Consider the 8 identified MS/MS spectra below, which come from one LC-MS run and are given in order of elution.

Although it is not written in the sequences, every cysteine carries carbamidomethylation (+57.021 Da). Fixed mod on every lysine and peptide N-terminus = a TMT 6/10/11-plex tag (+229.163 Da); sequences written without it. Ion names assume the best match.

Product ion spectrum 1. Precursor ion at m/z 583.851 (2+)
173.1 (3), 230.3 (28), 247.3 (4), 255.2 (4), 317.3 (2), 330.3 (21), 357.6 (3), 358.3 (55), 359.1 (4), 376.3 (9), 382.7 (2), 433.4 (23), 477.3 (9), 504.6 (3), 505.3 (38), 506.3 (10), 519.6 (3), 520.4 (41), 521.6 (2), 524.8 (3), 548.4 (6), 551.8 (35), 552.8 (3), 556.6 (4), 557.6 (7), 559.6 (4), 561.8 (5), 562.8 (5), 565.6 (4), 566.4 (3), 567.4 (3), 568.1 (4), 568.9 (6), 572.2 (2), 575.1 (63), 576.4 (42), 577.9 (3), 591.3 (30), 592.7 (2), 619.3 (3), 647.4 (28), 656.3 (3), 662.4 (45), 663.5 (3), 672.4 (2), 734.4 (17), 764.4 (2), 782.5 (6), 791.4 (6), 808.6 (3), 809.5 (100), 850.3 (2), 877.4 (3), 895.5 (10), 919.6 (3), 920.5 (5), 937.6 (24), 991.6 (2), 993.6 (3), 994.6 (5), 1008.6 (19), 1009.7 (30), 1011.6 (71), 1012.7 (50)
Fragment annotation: y6 (809.5), parent-H2O++ (575.1), b1 or y1-H2O (358.3), y5 (662.4), b3 (576.4), y3 (520.4), b2 (505.3), y4 (591.3), b4 (647.4), y2 (433.4), a1 (330.3), b5 (734.4), b2 13C (506.3), a2 (477.3), y1 (376.3), a3 (548.4), b6 (791.4), y5 13C (663.5)
Peptide call: QFAASGK
How sure: 99%

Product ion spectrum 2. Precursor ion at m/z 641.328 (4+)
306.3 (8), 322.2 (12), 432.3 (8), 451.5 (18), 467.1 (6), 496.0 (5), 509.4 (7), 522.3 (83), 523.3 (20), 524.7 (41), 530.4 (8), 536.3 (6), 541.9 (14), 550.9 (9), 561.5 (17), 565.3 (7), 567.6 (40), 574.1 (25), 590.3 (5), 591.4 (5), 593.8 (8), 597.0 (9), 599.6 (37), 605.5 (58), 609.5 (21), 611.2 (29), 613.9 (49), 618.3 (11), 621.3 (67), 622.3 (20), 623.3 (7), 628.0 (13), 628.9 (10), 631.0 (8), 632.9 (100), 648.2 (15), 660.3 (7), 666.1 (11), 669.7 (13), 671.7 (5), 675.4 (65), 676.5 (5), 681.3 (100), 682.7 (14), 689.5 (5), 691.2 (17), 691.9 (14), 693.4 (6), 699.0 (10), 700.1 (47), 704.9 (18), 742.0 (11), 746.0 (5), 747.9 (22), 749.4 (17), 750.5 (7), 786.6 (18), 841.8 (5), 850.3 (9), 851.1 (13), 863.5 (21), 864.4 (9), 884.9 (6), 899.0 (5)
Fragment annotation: b16+++ (681.3), y4 (522.3), y5 (621.3), b9++ or b14+++ (605.5), y16+++ (613.9), b12+++ (524.7), b13+++ (567.6), y7 (863.5), y4 13C (523.3), y5 13C (622.3), b12++ (786.6), y6 (749.4), y2 (322.2), y7 13C (864.4), y7++ (432.3), b3++ (306.3), y6 13C (750.5)
Peptide call: FPHLAGHYGTAW[+3.9949]QNQVAEFR
How sure: 85%

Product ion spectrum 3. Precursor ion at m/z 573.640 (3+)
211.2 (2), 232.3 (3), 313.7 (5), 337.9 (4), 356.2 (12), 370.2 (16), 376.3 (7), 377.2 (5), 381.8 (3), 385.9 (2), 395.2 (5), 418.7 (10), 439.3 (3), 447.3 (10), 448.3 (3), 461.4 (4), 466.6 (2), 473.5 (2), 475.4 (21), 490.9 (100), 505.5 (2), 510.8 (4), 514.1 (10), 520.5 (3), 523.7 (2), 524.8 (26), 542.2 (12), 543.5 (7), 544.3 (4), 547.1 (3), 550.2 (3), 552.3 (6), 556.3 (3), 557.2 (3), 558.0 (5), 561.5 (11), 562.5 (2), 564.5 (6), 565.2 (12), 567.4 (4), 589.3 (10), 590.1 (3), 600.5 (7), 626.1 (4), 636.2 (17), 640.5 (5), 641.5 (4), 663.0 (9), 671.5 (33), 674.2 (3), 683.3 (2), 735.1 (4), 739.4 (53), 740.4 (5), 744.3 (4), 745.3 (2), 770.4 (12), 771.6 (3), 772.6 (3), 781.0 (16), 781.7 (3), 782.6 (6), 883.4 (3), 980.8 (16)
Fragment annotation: y8++ (490.9), b5 (739.4), y5 (671.5), b8++ (524.8), b7++ (475.4), y8 (980.8), b5++ (370.2), y6 (770.4), y4 (542.2), b6++ (418.7), b9++ (589.3), b10++ (663.0), b3-NH3 (552.3), b5 13C (740.4), y3 (395.2), y6 13C (771.6), y7 (883.4), y2 (232.3), y6++ (385.9)
Peptide call: HSN[+0.9840]GLPLVEFYGR
How sure: 90%

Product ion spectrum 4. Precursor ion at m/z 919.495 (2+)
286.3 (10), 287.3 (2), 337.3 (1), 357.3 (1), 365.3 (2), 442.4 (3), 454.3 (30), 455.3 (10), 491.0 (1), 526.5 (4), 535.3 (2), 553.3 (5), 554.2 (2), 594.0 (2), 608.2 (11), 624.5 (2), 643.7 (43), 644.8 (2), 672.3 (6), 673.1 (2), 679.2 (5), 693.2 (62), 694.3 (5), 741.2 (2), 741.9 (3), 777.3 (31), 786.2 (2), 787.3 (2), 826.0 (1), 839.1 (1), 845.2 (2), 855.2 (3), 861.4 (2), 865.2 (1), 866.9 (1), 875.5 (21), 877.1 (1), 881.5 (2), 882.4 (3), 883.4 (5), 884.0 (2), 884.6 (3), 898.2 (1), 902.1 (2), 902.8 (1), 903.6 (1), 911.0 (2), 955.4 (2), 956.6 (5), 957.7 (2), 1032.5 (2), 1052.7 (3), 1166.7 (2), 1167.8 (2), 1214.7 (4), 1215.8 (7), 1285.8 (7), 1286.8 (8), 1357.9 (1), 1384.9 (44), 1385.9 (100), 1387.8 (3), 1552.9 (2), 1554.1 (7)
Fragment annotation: b11++ (693.2), b11 (1384.9), b10++ (643.7), b13++ (777.3), y5 (454.3), b9++ (608.2), y3 (286.3), y5 13C (455.3), y13-NH3 (1286.8), b10 (1285.8), b4 (672.3), y6 (553.3), b6 (883.4), b9 (1214.7), y11-NH3 (1052.7), y6 13C (554.2), b4 13C (673.1)
Peptide call: FASHPNPAYAVPAPVA
How sure: 99%

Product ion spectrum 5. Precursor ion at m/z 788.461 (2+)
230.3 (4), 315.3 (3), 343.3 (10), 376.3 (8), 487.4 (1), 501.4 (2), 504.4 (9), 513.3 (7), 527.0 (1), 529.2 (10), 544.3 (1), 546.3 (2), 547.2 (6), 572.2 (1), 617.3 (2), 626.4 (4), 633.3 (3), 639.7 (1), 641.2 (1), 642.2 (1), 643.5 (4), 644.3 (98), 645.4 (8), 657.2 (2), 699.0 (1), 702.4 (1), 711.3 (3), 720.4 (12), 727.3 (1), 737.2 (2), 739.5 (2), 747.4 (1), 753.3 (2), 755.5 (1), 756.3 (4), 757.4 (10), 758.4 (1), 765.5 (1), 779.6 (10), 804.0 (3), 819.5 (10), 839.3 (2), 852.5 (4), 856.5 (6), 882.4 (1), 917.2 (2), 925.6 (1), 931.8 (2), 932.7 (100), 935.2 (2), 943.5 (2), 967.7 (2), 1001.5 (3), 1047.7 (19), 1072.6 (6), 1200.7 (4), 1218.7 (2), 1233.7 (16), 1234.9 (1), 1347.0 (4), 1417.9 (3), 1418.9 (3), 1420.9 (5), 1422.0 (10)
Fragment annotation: y6 (932.7), b3 (644.3), y7 (1047.7), y8 (1233.7), y4 (720.4), y5 (819.5), b1 (343.3), b2 (529.2), parent-H2O++ (779.6), b4 (757.4), y2 (504.4), b3 13C (645.4), y1 (376.3), b7 (1072.6), b5 (856.5), b3-H2O (626.4), b8 (1200.7), a1 (315.3), y3 (633.3), a2 (501.4), b6 (943.5), b4-H2O (739.5), b6-H2O (925.6), b4 13C (758.4)
Peptide call: LWN[+0.9840]LVSEQK
How sure: 99%

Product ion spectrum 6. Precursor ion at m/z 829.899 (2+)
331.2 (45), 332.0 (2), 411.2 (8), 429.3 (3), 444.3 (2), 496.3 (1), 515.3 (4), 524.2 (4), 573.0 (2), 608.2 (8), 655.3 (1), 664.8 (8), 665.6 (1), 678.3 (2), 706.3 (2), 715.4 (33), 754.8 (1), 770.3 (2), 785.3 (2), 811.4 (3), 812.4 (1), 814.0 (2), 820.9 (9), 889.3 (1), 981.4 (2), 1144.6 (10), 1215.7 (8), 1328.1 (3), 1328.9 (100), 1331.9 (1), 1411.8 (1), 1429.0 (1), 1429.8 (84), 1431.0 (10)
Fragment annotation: b9 (1328.9), b10 (1429.8), y3 (331.2), b7 (1144.6), b10 13C (1431.0), parent-H2O++ (820.9), b8 (1215.7), y5 (515.3), b4 (770.3), b6 (981.4), y4 (444.3)
Peptide call: YFDDPNYAITPN
How sure: 99%

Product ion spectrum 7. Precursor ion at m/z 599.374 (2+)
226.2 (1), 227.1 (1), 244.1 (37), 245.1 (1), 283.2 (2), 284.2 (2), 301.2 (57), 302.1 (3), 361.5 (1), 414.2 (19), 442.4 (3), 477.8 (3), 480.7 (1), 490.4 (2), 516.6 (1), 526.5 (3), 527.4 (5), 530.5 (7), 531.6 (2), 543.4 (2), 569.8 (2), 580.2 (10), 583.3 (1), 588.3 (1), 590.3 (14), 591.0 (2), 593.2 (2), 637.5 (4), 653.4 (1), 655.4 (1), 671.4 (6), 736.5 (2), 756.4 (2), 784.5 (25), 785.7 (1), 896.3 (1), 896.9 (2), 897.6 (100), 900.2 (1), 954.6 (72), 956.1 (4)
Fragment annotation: b6 (897.6), b7 (954.6), y3 (301.2), y2 (244.1), b5 (784.5), y4 (414.2), parent-H2O++ (590.3), b4 (671.4), y5 (527.4), y6-H2O (637.5), b2 (442.4)
Peptide call: LVTQLLGPQ
How sure: 99%

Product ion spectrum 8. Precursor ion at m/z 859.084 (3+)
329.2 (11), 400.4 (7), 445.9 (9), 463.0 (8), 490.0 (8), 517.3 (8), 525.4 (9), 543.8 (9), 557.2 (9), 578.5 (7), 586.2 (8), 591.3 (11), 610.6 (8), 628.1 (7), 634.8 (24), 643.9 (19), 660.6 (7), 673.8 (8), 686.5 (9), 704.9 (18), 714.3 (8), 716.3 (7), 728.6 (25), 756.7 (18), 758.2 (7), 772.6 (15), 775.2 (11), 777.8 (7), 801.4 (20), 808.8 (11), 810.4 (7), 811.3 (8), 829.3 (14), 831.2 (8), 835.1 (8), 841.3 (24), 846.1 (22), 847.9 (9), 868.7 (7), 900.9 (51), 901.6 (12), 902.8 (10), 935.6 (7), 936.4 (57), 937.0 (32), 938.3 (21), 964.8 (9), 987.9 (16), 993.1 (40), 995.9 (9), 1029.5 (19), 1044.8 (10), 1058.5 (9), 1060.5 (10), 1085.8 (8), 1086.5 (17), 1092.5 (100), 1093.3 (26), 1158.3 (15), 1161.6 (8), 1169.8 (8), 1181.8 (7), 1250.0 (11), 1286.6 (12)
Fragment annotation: b19++ (1092.5), b16++ (936.4), b15++ (900.9), b17++ (993.1), y9 (846.1), b13++ (801.4), b8 (1086.5), b20++ (1158.3), y9-NH3 (829.3), b10 (1286.6), y8 (775.2), y6 (591.3), a8 (1058.5), y5 (463.0), y8-NH3 (758.2)
Peptide call: GFAYAEFATVEDAQAALQAMNGA
How sure: 90%

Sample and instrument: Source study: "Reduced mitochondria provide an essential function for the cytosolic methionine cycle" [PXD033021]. Origin (species): Paratrimastix pyriformis. Differential centrifugation fractions (9 pellets plus cytosol); SP3 trypsin digestion; TMT10plex labelling; pooled and high-pH reversed-phase fractionated into 8 fractions; nanoLC on 50 cm EASY-Spray column, Orbitrap Fusion SPS-MS3. Recorded for this sample: material: cells; tmt channels: differential centrifugation subcellular fractions (LOPIT). Protease used: trypsin. Fragmentation was carried out by CID, with Orbitrap Fusion as the instrument. Low-resolution MS/MS; allow 0.5 m/z on fragment masses.